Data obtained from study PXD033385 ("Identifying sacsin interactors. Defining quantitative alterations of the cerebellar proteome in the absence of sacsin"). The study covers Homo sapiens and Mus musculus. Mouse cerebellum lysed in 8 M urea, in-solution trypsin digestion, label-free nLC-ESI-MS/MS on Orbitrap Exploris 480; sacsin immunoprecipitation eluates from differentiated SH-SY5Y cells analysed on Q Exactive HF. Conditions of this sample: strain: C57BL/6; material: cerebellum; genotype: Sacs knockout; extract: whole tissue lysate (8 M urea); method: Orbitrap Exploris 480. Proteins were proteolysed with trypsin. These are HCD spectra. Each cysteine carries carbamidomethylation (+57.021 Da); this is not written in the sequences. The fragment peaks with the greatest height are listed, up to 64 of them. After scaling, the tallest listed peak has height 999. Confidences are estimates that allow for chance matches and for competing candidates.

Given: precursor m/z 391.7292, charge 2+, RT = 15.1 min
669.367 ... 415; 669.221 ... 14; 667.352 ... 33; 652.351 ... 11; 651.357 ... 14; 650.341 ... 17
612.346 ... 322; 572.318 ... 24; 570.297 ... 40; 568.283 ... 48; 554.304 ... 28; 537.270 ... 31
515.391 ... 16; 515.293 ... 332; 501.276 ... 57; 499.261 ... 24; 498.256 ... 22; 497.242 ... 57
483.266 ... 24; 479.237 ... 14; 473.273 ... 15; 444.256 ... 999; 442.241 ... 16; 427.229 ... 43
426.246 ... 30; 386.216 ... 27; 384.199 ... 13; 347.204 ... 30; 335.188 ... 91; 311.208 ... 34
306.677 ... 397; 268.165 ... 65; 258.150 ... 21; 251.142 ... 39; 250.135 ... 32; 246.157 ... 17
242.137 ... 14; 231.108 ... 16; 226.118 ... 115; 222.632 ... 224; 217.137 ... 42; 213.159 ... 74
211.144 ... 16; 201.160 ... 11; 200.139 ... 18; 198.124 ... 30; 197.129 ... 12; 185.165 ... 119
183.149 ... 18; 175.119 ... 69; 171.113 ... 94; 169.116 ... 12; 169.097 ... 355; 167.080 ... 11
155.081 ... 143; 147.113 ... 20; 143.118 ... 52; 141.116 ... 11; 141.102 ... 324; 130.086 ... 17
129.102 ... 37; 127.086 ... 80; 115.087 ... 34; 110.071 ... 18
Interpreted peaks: y1 (175.119); y2 (246.157); y3 (347.204); y4 (444.256); y4++ (222.632); y5 (515.293); y5++ (258.150); y6 (612.346); y6++ (306.677); y7 (669.367); y7++ (335.188); b2 (171.113); b3 (268.165); y4-H2O (426.246); y4-NH3 (427.229); y7-H2O (651.357); a2 (143.118); internal GP-CO (127.086); internal PA-CO (141.102); internal GP (155.081); internal PA (169.097); internal GPA (226.118)
Candidates:
#1 LGPAPTAR	almost certain, 99%
Modified residues: none
Chemical formula: C34H59N11O10
Calculated monoisotopic mass: 781.4446 Da
Precursor error: -1.0 ppm
Intensity explained: 78%
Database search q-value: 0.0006
Order not shown by the fragments: none